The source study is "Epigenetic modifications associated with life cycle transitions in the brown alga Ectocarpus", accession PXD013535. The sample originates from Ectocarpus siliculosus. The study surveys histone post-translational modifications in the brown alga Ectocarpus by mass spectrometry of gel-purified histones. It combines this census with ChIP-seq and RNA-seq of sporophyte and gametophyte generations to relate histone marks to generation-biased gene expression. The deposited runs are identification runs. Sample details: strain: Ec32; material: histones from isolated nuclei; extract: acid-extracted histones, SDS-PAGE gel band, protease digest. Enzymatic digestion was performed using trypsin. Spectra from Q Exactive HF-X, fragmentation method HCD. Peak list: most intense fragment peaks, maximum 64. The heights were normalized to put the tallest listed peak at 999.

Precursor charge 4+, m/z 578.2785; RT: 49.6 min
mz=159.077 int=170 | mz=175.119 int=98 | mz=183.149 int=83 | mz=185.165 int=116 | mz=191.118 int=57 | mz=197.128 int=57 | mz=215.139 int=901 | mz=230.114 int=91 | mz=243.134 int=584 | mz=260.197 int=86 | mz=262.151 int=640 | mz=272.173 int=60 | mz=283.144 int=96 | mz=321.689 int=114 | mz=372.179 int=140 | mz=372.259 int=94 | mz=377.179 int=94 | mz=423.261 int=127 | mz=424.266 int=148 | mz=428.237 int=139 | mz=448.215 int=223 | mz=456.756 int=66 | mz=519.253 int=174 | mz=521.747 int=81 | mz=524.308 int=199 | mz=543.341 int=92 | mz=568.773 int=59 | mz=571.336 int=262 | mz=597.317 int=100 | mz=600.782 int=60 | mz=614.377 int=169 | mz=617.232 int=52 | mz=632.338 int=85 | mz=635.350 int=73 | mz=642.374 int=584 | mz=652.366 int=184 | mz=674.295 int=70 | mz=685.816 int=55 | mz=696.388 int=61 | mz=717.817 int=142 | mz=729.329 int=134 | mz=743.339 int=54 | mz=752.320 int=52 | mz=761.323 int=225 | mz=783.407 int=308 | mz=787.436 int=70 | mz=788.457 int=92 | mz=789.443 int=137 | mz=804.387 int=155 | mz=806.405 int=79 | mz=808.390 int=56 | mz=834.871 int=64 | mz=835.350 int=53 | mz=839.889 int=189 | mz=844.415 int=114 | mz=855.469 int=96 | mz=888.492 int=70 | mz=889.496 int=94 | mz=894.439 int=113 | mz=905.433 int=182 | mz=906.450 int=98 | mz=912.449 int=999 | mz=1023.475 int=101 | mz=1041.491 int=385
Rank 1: GRPLFAFSSM[Oxidation]SAHTGDLAADSR (0.99)
Modifications: oxidation on M10
Precursor mass error: -0.4 ppm
Protein: Uncharacterized protein (Esi_0039_0042, D7FZW7)
Residues: 101-122
Organism: Ectocarpus siliculosus
Measured neutral mass: 2309.085 Da
Order taken from the database: G1-L4, S11-A12, G15-D16
What each peak is:
175.119	y1
262.151	y2
321.689	b6^2+
377.179	y3
424.266	b4
448.215	y4
519.253	y5
521.747	y10^2+
543.341	a5
571.336	b5
600.782	y12^2+
614.377	a6
632.338	y6
642.374	b6
674.295	y13^2+
685.816	y14-CH4SO^2+
717.817	y14^2+
752.320	y15-H2O^2+
789.443	b7
804.387	y8
834.871	y16^2+
839.889	b16^2+
905.433	y9
Likely also present: LEEMQTYLK/2 at m/z 577.79, with b2 243.134, y2 260.197, b3 372.179, y3 423.261, y4 524.308, y5 652.366, y6 783.407, y7 912.449, y8 1041.491